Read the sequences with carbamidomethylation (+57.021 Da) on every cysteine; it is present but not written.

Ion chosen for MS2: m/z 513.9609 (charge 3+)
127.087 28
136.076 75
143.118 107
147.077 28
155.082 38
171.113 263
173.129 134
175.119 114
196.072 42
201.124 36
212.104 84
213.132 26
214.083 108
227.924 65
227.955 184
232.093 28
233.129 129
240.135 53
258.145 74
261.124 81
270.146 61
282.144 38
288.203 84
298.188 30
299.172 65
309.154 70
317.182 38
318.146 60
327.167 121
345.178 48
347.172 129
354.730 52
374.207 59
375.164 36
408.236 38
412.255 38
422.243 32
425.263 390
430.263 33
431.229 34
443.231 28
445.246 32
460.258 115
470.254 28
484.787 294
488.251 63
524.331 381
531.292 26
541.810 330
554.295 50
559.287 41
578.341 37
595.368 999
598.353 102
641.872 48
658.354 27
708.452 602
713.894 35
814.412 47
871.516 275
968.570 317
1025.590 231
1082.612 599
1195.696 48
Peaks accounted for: 175.119: y1; 288.203: y2; 425.263: y3; 213.132: y3^2; 524.331: y4; 595.368: y5; 298.188: y5^2; 708.452: y6; 354.730: y6^2; 871.516: y7; 968.570: y8; 484.787: y8^2; 1025.590: y9; 1082.612: y10; 541.810: y10^2; 1195.696: y11; 598.353: y11^2; 641.872: y12^2; 713.894: y14^2; 171.113: b2; 258.145: b3; 345.178: b4; 408.236: y3-17; 578.341: y5-17; 240.135: b3-18; 327.167: b4-18; 554.295: b7-18; 814.412: b9-18; 143.118: a2; 317.182: a4; 127.087: int. GP-28; 155.082: int. GP; 173.129: int. SL-28; 201.124: int. SL; 212.104: int. GGP; 214.083: int. GSS-18; 232.093: int. GSS; 233.129: int. PY-28; 261.124: int. PY; 318.146: int. GPY; 374.207: int. PYL; 431.229: int. GPYL; 445.246: int. PYLA; 136.076: Y immonium
Candidate: LGSSLGGPYLAVHLR (confident, 99%)
Formula: C70H114N20O19
Error: +2.6 ppm
Explained intensity: 85%
Precursor neutral mass: 1538.861 Da
Order not shown by the fragments: none

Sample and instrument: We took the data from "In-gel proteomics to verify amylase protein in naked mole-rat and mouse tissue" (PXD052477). The study covers Mus musculus and Heterocephalus glaber. Sample details: extract: in-gel tryptic digest. Digestion was done with trypsin. Run on Orbitrap Exploris 480, fragmented with HCD.